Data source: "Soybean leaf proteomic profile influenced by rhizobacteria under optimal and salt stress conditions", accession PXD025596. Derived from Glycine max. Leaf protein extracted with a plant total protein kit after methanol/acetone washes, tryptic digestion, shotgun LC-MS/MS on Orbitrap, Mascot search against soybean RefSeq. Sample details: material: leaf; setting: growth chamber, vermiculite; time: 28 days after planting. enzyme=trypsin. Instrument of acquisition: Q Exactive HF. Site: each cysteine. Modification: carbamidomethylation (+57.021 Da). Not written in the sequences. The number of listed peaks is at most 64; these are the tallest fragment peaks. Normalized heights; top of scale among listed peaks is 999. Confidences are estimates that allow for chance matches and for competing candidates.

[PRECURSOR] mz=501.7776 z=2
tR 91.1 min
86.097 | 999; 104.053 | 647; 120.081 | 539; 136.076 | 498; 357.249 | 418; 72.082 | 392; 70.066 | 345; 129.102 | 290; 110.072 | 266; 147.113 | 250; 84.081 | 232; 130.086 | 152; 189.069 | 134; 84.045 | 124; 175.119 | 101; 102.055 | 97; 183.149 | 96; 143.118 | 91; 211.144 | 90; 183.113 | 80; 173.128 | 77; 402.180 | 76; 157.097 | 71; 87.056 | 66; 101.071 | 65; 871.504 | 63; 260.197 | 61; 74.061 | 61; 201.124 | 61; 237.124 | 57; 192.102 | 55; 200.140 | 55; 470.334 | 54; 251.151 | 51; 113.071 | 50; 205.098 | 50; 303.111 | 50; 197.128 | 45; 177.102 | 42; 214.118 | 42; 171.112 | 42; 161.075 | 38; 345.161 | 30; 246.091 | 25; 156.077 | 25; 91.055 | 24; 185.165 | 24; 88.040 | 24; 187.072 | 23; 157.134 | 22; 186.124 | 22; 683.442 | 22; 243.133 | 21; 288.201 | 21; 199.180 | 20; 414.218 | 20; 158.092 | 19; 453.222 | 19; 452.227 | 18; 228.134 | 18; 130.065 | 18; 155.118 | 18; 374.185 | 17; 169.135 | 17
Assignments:
y1 +K: 147.113
y2 +L: 260.197
y3 +P: 357.249
y4 +I: 470.334
y6 +NV: 683.442
y8 +GM: 871.504
b2 +MG: 189.069
y1-H2O: 129.102
y1-NH3: 130.086
a2: 161.075
internal-IP-CO: 183.149
internal-NV-CO: 186.124
internal-IP: 211.144
internal-NV: 214.118
internal-MN: 246.091
internal-GMN: 303.111
internal-MNV: 345.161
internal-GMNV: 402.180
immonium P: 70.066
immonium V: 72.082
immonium K-NH3: 84.081
immonium L/I: 86.097
immonium N: 87.056
immonium M: 104.053
Proposed sequence: MGMNVIPLK [99%]
Modifications: none
Theoretical neutral mass: 1001.5402 Da
Mass error: +0.5 ppm
Matched intensity: 61%
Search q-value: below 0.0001